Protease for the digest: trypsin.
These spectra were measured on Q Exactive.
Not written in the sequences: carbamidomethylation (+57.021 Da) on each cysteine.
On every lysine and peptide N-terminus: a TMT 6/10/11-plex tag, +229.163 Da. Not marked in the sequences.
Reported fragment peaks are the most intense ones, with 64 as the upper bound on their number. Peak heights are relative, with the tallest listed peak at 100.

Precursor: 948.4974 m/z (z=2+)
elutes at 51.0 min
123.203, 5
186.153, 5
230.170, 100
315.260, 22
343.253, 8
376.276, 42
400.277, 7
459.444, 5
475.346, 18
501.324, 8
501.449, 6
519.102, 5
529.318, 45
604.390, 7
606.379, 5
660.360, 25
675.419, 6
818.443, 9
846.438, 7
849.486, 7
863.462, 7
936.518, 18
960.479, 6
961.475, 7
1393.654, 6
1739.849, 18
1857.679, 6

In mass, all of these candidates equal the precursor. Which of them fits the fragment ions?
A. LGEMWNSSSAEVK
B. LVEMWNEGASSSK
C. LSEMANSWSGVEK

Choose A, LGEMWNSSSAEVK.

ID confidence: 0.99
Identified fragments:
cleaved tag	230.170
a1	315.260
b1	343.253
y1	376.276
b2	400.277
y2	475.346
a3	501.324
b3	529.318
y3	604.390
b4	660.360
y4	675.419
a5	818.443
b5	846.438
y6	849.486
y7	936.518
b6	960.479